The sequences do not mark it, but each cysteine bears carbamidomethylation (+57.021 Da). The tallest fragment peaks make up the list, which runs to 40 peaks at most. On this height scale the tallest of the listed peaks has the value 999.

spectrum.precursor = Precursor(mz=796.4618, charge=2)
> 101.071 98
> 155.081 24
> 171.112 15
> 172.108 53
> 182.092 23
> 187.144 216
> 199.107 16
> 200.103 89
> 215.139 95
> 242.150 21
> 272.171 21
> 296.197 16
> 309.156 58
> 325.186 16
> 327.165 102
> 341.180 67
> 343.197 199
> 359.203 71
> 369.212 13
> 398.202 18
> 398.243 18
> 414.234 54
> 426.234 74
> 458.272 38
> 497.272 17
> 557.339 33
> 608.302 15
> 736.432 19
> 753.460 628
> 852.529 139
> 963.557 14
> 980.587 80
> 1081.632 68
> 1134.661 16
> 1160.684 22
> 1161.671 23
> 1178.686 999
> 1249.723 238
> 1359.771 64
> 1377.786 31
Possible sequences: {"TIQAPTQVPVVVSPR": "very high, 99%"}
Modified residues: none; Monoisotopic mass: 1590.9093 Da; Explained intensity: 94%; Bonds covered: 11 of 14; Measured neutral mass: 1590.909 Da
Peak identities:
> 101.071 98 <immonium Q>
> 155.081 24 <unassigned>
> 171.112 15 <internal PT-CO>
> 172.108 53 <internal QA-CO>
> 182.092 23 <unassigned>
> 187.144 216 <a2+>
> 199.107 16 <internal PT>
> 200.103 89 <internal QA>
> 215.139 95 <b2+>
> 242.150 21 <internal IQ>
> 272.171 21 <y2+>
> 296.197 16 <internal VPV>
> 309.156 58 <internal PTQ-H2O>
> 325.186 16 <b3-H2O+>
> 327.165 102 <internal PTQ>
> 341.180 67 <unassigned>
> 343.197 199 <b3+>
> 359.203 71 <y3+>
> 369.212 13 <unassigned>
> 398.202 18 <internal QAPT>
> 398.243 18 <unassigned>
> 414.234 54 <b4+>
> 426.234 74 <internal PTQV>
> 458.272 38 <y4+>
> 497.272 17 <unassigned>
> 557.339 33 <y5+>
> 608.302 15 <unassigned>
> 736.432 19 <y7-NH3+>
> 753.460 628 <y7+>
> 852.529 139 <y8+>
> 963.557 14 <y9-NH3+>
> 980.587 80 <y9+>
> 1081.632 68 <y10+>
> 1134.661 16 <unassigned>
> 1160.684 22 <y11-H2O+>
> 1161.671 23 <unassigned>
> 1178.686 999 <y11+>
> 1249.723 238 <y12+>
> 1359.771 64 <y13-H2O+>
> 1377.786 31 <y13+>

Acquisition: Sample details: material: cells. The proteins underwent trypsin digestion. The experiment used Orbitrap Fusion Lumos as its mass spectrometer.